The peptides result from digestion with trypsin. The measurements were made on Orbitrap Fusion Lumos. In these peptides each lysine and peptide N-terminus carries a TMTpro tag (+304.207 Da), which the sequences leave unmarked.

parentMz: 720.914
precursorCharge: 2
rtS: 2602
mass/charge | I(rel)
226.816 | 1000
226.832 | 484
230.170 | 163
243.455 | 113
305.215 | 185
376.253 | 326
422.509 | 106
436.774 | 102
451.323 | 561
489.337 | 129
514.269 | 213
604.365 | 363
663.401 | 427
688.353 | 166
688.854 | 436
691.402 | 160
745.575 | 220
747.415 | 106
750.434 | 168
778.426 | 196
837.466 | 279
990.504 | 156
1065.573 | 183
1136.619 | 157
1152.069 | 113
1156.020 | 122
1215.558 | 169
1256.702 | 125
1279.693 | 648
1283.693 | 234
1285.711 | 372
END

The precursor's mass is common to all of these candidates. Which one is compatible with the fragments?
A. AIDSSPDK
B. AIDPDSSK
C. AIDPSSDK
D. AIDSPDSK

AIDSSPDK, option A. b and y ions matched in the spectrum: 11 for A, 7 for B, 7 for C and 9 for D.

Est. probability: 99%
Interpreted peaks: intact tag 305.215, b1 376.253, y1 451.323, b2 489.337, b3 604.365, y3 663.401, b4 691.402, y4 750.434, b5 778.426, y5 837.466, b7 990.504, y7 1065.573